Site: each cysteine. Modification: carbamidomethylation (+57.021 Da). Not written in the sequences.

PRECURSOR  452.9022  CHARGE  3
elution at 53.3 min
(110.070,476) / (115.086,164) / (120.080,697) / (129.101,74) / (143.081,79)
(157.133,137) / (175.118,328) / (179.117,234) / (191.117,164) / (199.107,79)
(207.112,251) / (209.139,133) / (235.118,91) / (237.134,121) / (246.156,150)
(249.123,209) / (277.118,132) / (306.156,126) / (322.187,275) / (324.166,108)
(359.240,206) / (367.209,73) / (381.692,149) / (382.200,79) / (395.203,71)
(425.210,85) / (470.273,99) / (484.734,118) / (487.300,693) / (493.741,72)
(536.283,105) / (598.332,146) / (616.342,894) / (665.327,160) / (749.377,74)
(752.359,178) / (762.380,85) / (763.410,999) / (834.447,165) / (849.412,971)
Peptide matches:
- LASVHPGLEYDR: 0.75
- something else: 0.25
Precursor neutral mass: 1355.685 Da
Annotation:
(110.070,476) [imm(H)] / (115.086,164) [none] / (120.080,697) [none] / (129.101,74) [none] / (143.081,79) [none]
(157.133,137) [a2] / (175.118,328) [y1] / (179.117,234) [none] / (191.117,164) [none] / (199.107,79) [none]
(207.112,251) [none] / (209.139,133) [none] / (235.118,91) [none] / (237.134,121) [none] / (246.156,150) [none]
(249.123,209) [none] / (277.118,132) [none] / (306.156,126) [int(SVH-H2O)] / (322.187,275) [none] / (324.166,108) [int(SVH)]
(359.240,206) [none] / (367.209,73) [none] / (381.692,149) [none] / (382.200,79) [none] / (395.203,71) [int(ASVH)]
(425.210,85) [y7²⁺] / (470.273,99) [none] / (484.734,118) [y8-H2O²⁺] / (487.300,693) [none] / (493.741,72) [y8²⁺]
(536.283,105) [none] / (598.332,146) [none] / (616.342,894) [none] / (665.327,160) [none] / (749.377,74) [none]
(752.359,178) [y6] / (762.380,85) [none] / (763.410,999) [none] / (834.447,165) [none] / (849.412,971) [y7]

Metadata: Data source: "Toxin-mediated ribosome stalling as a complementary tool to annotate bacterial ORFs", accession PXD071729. This one is from Mycobacterium tuberculosis H37Rv. Enzyme: trypsin. Note that the instrument was Orbitrap Eclipse.